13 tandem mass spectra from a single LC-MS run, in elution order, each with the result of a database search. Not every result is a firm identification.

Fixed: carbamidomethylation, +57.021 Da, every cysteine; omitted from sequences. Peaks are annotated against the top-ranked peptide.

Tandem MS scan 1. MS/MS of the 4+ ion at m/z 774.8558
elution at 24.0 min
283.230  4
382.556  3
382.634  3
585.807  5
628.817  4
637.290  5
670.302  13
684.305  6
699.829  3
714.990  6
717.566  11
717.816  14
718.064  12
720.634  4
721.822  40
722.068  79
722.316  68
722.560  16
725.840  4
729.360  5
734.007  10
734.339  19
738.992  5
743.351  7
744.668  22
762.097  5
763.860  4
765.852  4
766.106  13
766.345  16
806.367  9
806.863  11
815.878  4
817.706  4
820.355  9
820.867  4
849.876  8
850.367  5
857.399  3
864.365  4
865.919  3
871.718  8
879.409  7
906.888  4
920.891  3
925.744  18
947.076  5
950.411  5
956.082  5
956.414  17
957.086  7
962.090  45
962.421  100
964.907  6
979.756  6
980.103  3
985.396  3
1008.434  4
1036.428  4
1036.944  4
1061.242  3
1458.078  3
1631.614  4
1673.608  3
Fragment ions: 670.302 [y14++], 699.829 [b15++], 734.339 [y15++], 743.351 [b16++], 806.367 [y17++], 806.863 [b18-NH3++], 849.876 [y18++], 864.365 [y9], 879.409 [b19++], 906.888 [y19++], 950.411 [y20++], 962.090 [y31+++], 962.421 [y31+++ isotope], 1036.428 [y22++]
Leading candidate: LVPRPGSGSSSGS(fo)SNSGSQPGSHPGSQSGSGER
Match probability: 0.15
Alternatives: LVPRPGS(fo)GSSSGSSNSGSQPGSHPGSQSGSGER (prob. 0.05); LVPRPGSGS(fo)SSGSSNSGSQPGSHPGSQSGSGER (prob. 0.05); LVPRPGSGSS(fo)SGSSNSGSQPGSHPGSQSGSGER (prob. 0.05)

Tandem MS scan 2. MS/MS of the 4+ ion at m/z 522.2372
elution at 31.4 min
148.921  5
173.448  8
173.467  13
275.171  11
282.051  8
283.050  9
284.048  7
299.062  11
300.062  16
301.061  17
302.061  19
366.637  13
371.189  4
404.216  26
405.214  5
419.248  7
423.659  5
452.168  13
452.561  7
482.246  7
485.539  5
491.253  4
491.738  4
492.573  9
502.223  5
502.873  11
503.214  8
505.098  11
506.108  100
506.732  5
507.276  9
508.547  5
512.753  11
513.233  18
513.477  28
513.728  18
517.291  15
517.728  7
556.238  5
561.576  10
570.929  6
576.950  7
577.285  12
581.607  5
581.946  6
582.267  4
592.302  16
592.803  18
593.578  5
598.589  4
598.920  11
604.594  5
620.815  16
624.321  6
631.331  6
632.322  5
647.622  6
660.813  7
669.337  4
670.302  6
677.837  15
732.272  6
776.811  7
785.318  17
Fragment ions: 275.171 [y3], 366.637 [b6++], 371.189 [internal-LEAG], 404.216 [y4], 423.659 [b7++], 452.168 [b8++], 485.539 [b13+++], 517.291 [y5], 517.728 [p-H2O++++], 556.238 [b10-NH3++], 561.576 [b15+++], 592.302 [y11++], 592.803 [y11++ isotope], 604.594 [b16+++], 620.815 [y12++], 632.322 [y6], 670.302 [b12++], 677.837 [y13++], 732.272 [b6], 776.811 [b14-NH3++], 785.318 [b14++]
Leading candidate: KDEDDENGPKPNS(fo)DLEAGK
Match probability: 0.40
Alternatives: none

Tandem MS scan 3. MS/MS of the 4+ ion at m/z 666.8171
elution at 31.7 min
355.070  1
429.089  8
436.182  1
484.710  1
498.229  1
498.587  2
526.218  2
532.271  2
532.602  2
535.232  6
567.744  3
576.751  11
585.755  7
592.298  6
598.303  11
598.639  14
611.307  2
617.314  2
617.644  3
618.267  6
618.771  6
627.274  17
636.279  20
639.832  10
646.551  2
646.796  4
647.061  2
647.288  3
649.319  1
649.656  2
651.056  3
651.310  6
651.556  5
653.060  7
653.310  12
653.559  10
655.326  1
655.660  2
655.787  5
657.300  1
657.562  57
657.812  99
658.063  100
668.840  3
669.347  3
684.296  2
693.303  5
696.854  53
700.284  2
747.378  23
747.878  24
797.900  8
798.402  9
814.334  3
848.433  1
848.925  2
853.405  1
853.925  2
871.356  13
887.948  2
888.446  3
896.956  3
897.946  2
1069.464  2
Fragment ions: no assignments
Leading candidate: no reliable match

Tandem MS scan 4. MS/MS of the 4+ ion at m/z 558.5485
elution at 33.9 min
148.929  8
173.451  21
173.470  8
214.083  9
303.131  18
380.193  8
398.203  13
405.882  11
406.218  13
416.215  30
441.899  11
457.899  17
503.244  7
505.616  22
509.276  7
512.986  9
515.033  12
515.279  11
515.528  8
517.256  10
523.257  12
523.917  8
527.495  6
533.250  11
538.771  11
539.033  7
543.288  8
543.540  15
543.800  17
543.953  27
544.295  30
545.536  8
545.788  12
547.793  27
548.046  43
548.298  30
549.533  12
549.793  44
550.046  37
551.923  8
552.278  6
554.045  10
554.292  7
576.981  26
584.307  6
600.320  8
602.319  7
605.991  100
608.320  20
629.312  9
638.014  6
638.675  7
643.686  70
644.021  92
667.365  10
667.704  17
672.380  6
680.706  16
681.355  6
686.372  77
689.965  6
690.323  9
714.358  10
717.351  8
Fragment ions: 214.083 [b3-H2O], 303.131 [b4], 398.203 [b5-H2O], 405.882 [y12+++], 406.218 [y12+++ isotope], 416.215 [b5], 503.244 [b6], 505.616 [y14+++], 509.276 [y10++], 515.033 [y20++++], 515.279 [y20++++ isotope], 515.528 [y20++++ 2nd isotope], 543.288 [b16+++], 543.953 [y15+++], 548.298 [b11-H2O++], 554.045 [p-H2O++++], 554.292 [p-NH3++++], 576.981 [y16+++], 584.307 [b7-H2O], 602.319 [b7], 605.991 [y17+++], 608.320 [y12++], 643.686 [y18+++], 644.021 [y18+++ isotope], 667.365 [y19+++], 667.704 [y19+++ isotope], 686.372 [y20+++], 717.351 [b8]
Leading candidate: SSGALSVDK(carb)KPTSTKPSSSAPR
Match probability: 0.50
Alternatives: SSGALSVDKK(carb)PTSTKPSSSAPR (prob. 0.35)

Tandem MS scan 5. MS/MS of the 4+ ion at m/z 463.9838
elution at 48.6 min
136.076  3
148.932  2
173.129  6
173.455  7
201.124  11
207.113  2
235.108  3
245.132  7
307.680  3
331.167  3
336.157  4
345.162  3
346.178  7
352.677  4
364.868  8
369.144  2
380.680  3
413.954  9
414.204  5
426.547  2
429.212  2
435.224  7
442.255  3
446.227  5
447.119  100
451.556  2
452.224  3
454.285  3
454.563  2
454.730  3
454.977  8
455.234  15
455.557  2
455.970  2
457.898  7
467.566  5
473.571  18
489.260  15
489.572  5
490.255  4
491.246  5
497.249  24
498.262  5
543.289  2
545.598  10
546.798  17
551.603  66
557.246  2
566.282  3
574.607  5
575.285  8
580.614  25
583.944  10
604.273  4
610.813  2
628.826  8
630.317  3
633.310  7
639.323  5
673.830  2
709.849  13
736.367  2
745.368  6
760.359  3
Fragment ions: 136.076 [imm Y], 173.129 [a2], 201.124 [b2], 207.113 [internal-YA-CO], 235.108 [internal-YA], 245.132 [y4++], 346.178 [b3-H2O], 352.677 [y7++], 413.954 [y16++++], 414.204 [y16++++ isotope], 435.224 [b4], 454.563 [y13+++], 473.571 [y14+++], 489.260 [y4], 497.249 [y15+++], 551.603 [y16+++], 566.282 [b11-H2O++], 575.285 [b11++], 580.614 [y17+++], 610.813 [b12++], 630.317 [b13-H2O++], 633.310 [y6], 639.323 [b13++], 673.830 [b14-H2O++], 709.849 [y14++], 736.367 [y15-H2O++], 745.368 [y15++]
Leading candidate: LSYAGGRPPSYAGSPVHH
Match probability: 0.99
Alternatives: none

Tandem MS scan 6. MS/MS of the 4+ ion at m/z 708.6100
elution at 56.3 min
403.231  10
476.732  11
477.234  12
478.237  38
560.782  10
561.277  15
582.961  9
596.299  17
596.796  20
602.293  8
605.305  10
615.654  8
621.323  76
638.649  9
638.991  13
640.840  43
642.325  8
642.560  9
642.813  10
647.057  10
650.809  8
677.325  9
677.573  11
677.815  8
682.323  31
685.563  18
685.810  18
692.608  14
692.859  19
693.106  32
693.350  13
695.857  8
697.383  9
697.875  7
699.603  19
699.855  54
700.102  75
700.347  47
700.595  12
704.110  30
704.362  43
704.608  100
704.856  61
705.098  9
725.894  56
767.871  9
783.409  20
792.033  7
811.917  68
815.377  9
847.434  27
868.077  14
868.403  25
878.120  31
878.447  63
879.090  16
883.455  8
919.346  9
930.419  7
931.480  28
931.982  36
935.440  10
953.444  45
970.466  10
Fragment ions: 476.732 [b11-H2O++], 477.234 [b11-NH3++], 560.782 [b13-H2O++], 561.277 [b13-NH3++], 596.299 [b14-H2O++], 596.796 [b14-NH3++], 602.293 [y5], 605.305 [b14++], 621.323 [b21+++], 640.840 [y12++], 682.323 [b16-H2O++], 697.383 [y13++], 704.110 [p-H2O++++], 704.362 [p-NH3++++], 704.608 [p-NH3++++ isotope], 704.856 [p-NH3++++ 2nd isotope], 725.894 [y14++], 767.871 [b18-NH3++], 783.409 [y15++], 811.917 [y16++], 847.434 [y17++], 878.120 [y28+++], 878.447 [y28+++ isotope], 931.480 [b21++], 931.982 [b21++ isotope], 953.444 [b11-NH3], 970.466 [b11]
Leading candidate: QAGGGVRGEGTPAAGDGLGRPLGPTPS(fo)QSR
Match probability: 0.15
Alternatives: QAGGGVRGEGTPAAGDGLGRPLGPTPSQS(fo)R (prob. 0.15)

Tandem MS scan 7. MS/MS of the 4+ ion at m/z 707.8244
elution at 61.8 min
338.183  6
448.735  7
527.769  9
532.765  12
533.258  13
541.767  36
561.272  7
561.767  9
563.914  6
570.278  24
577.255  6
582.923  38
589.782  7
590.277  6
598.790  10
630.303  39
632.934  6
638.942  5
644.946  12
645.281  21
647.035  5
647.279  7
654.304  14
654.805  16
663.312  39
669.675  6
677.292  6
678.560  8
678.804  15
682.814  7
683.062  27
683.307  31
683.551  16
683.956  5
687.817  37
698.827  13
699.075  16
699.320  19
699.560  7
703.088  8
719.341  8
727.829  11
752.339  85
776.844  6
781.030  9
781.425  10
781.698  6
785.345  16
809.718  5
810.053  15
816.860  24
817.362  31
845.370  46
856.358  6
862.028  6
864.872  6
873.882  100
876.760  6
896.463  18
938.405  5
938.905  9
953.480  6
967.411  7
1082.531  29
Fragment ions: 448.735 [b8++], 532.765 [b10-H2O++], 533.258 [b10-NH3++], 541.767 [b10++], 561.272 [b11-H2O++], 561.767 [b11-NH3++], 563.914 [y16+++], 570.278 [b11++], 582.923 [y17+++], 589.782 [b12-H2O++], 590.277 [b12-NH3++], 598.790 [b12++], 630.303 [y12++], 644.946 [y19+++], 645.281 [y19+++ isotope], 654.304 [b13-H2O++], 654.805 [b13-H2O++ isotope], 663.312 [b13++], 687.817 [y13++], 727.829 [b14++], 752.339 [y14++], 785.345 [b15++], 816.860 [y15++], 817.362 [y15++ isotope], 845.370 [y16++], 864.872 [y17-H2O++], 873.882 [y17++], 896.463 [b8], 938.405 [y18++], 938.905 [y18++ isotope], 953.480 [b9], 1082.531 [b10]
Leading candidate: ILHVNGFN(deam)GEGGEEDPQAARSNSDGEK
Match probability: 0.60
Alternatives: ILHVN(deam)GFNGEGGEEDPQAARSNSDGEK (prob. 0.25)

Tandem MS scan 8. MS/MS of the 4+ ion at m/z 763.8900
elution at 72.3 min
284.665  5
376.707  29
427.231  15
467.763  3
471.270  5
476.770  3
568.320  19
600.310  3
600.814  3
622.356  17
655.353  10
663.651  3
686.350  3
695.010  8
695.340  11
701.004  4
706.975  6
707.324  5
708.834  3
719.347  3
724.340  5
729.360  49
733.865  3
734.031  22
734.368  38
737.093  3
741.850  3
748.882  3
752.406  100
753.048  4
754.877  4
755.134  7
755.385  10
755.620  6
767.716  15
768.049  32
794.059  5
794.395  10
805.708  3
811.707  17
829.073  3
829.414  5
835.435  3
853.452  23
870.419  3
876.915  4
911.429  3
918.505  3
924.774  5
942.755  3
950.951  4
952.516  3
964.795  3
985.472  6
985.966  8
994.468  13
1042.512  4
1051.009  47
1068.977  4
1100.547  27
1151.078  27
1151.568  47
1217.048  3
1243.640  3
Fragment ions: 284.665 [y5++], 376.707 [y7++], 427.231 [y8++], 467.763 [y9-H2O++], 471.270 [y4], 476.770 [y9++], 568.320 [y5], 655.353 [y6], 701.004 [b19+++], 708.834 [b13++], 734.031 [b20+++], 734.368 [b20+++ isotope], 752.406 [y7], 767.716 [b21+++], 768.049 [b21+++ isotope], 829.073 [b23+++], 829.414 [b23+++ isotope], 853.452 [y8], 950.951 [b17++], 952.516 [y9], 985.472 [b18-H2O++], 985.966 [b18-NH3++], 994.468 [b18++], 1051.009 [b19++], 1100.547 [b20++], 1151.078 [b21++]
Leading candidate: SMSENAVRQN(deam)GQLVRNDSIVTPSPPQAR
Match probability: 0.60
Alternatives: SMSEN(deam)AVRQNGQLVRNDSIVTPSPPQAR (prob. 0.20)

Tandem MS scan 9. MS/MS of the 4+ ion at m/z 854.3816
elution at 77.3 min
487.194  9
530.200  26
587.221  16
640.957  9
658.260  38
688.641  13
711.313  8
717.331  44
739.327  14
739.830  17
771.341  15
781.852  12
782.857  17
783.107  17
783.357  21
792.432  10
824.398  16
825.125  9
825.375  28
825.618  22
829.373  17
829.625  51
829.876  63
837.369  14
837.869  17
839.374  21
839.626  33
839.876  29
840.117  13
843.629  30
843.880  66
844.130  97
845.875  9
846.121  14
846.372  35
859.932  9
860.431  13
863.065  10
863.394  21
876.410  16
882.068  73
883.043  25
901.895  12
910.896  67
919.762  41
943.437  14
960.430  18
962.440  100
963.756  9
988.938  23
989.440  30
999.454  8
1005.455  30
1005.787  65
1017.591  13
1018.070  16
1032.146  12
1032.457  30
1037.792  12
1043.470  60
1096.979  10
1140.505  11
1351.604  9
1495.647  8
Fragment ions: 487.194 [internal-WNEG], 530.200 [b4], 587.221 [b5], 658.260 [b6], 688.641 [y18+++], 711.313 [b14-NH3++], 717.331 [y12++], 739.327 [b15-H2O++], 739.830 [b15-NH3++], 771.341 [b7], 781.852 [y13++], 782.857 [y29++++], 783.107 [y29++++ isotope], 783.357 [y29++++ 2nd isotope], 829.373 [y30++++], 829.625 [y30++++ isotope], 829.876 [y30++++ 2nd isotope], 837.369 [y14-H2O++], 837.869 [y14-NH3++], 846.372 [y14++], 863.065 [y23+++], 863.394 [y23+++ isotope], 882.068 [y24+++], 901.895 [y15-H2O++], 910.896 [y15++], 919.762 [y25+++], 943.437 [y26+++], 960.430 [y16++], 962.440 [y27+++], 988.938 [y17++], 989.440 [y17++ isotope], 1005.455 [y28+++], 1005.787 [y28+++ isotope], 1032.457 [y18++], 1037.792 [b29+++], 1043.470 [y29+++], 1096.979 [y19++], 1140.505 [y20++], 1351.604 [b13], 1495.647 [b15]
Leading candidate: (carb)-GWNEGALGGHLSESGVEEEPQHESGQHQTER
Match probability: 0.75
Alternatives: none

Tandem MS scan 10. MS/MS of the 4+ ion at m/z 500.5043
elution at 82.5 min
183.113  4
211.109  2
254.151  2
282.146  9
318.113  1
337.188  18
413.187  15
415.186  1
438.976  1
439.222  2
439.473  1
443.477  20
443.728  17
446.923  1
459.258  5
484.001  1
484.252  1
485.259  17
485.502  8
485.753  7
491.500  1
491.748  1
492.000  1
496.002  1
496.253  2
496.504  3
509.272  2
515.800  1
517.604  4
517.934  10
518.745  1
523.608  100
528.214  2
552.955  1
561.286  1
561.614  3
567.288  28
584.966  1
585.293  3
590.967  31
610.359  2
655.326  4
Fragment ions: 211.109 [b2-H2O], 282.146 [b3-H2O], 318.113 [internal-AMD], 413.187 [b4-H2O], 415.186 [internal-DELG], 443.477 [y15++++], 443.728 [y15++++ isotope], 446.923 [y11+++], 459.258 [y8++], 496.002 [p-H2O++++], 496.253 [p-NH3++++], 496.504 [p-NH3++++ isotope], 515.800 [y9++], 523.608 [y13+++], 528.214 [b5-H2O], 567.288 [y14+++], 590.967 [y15+++]
Leading candidate: EVAMDDHK(carb)LSLDELGRK
Match probability: 0.35
Alternatives: none

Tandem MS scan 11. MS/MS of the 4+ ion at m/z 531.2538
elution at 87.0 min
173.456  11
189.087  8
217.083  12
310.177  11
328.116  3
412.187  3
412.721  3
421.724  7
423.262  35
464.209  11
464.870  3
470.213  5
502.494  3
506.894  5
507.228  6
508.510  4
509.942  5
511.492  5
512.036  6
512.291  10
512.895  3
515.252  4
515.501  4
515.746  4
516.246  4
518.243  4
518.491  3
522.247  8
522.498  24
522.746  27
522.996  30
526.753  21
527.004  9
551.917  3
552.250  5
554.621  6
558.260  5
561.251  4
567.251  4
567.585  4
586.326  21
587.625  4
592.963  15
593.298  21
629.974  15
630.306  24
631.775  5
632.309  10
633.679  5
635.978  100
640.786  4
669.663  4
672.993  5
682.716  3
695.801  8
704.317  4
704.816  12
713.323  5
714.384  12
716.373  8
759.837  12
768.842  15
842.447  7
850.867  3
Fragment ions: 189.087 [a2], 217.083 [b2], 310.177 [y2], 328.116 [b3-H2O], 421.724 [y6++], 423.262 [y3], 470.213 [b12+++], 502.494 [y16++++], 512.895 [b13+++], 526.753 [p-H2O++++], 527.004 [p-NH3++++], 554.621 [y13+++], 567.251 [b14+++], 567.585 [b14+++ isotope], 586.326 [y4], 592.963 [y14+++], 593.298 [y14+++ isotope], 631.775 [b11-H2O++], 635.978 [y15+++], 640.786 [b11++], 669.663 [y16+++], 695.801 [b12-H2O++], 704.816 [b12++], 714.384 [y5], 716.373 [y11++], 759.837 [b13-H2O++], 768.842 [b13++], 842.447 [y6]
Leading candidate: DTEDMVTHHTLQQYLYK
Match probability: 0.99
Alternatives: none

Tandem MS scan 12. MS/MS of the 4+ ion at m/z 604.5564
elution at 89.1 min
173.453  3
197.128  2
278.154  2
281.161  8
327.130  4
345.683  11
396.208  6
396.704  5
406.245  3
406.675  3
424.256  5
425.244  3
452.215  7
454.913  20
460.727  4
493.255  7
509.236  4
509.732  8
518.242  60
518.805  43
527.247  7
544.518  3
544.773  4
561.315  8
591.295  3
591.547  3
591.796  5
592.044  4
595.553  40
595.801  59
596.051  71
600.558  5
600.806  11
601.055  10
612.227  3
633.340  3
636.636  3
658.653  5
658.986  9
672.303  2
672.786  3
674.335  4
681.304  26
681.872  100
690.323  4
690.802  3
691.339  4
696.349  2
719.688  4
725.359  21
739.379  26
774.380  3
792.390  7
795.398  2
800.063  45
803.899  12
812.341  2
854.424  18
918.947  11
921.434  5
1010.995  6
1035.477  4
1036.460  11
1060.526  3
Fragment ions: 278.154 [y2], 281.161 [b5-H2O++], 327.130 [internal-DPN], 345.683 [b6-H2O++], 396.208 [b7-H2O++], 424.256 [b4-H2O], 425.244 [b4-NH3], 454.913 [y11+++], 460.727 [b8-H2O++], 493.255 [y12+++], 518.242 [b9-H2O++], 518.805 [y8++], 527.247 [b9++], 561.315 [b5-H2O], 633.340 [y10++], 658.653 [y16+++], 658.986 [y16+++ isotope], 681.304 [b12-H2O++], 681.872 [y11++], 691.339 [b6-NH3], 696.349 [y17+++], 725.359 [y18+++], 739.379 [y12++], 792.390 [b7-NH3], 803.899 [y13++], 854.424 [y14++], 918.947 [y15++], 921.434 [b8-NH3], 1010.995 [b17-H2O++], 1035.477 [b9-H2O], 1036.460 [b9-NH3], 1060.526 [b18-H2O++]
Leading candidate: QLSIHETEDPNDNRYLLVMK
Match probability: 0.99
Alternatives: none

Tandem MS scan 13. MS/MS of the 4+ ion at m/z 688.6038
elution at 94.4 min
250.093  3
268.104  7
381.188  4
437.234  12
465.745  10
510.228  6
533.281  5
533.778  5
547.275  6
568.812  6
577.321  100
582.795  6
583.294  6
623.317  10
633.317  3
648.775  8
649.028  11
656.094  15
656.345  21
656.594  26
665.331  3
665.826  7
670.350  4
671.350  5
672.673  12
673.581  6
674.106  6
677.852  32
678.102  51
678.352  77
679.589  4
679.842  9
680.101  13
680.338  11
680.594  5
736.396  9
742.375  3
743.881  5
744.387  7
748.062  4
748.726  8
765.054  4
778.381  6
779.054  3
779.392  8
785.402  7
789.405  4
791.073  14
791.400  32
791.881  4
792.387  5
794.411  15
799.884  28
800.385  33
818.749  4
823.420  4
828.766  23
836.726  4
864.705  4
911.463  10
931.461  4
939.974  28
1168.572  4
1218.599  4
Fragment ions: 250.093 [b2-H2O], 268.104 [b2], 381.188 [b3], 437.234 [b7++], 465.745 [b8++], 510.228 [b4], 547.275 [b9++], 568.812 [y11-NH3++], 577.321 [y11++], 582.795 [b10++], 583.294 [b10++ isotope], 623.317 [b5], 633.317 [b11++], 656.094 [y24++++], 656.345 [y24++++ isotope], 656.594 [y24++++ 2nd isotope], 670.350 [y13++], 672.673 [y19+++], 736.396 [b6], 742.375 [b13++], 743.881 [y14++], 744.387 [y14++ isotope], 748.062 [y21+++], 779.054 [b21+++], 779.392 [b21+++ isotope], 785.402 [y15-H2O++], 791.073 [y22+++], 794.411 [y15++], 799.884 [b14++], 800.385 [b14++ isotope], 828.766 [y23+++], 911.463 [y17++], 931.461 [y18-NH3++], 939.974 [y18++]
Leading candidate: (carb)-SHIEIIHGYATFADGPRPTVEVNGK
Match probability: 0.75
Alternatives: none

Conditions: organism=Mus musculus. Conditions of this sample: run type: fraction series; strain: C57BL/6; material: cerebellum; extract: synaptosome fraction; treatment: DSSO cross-linking; fraction: SCX fraction 17. The proteins were cleaved with trypsin. The instrument in this experiment was LTQ Orbitrap Elite; ions were fragmented by CID.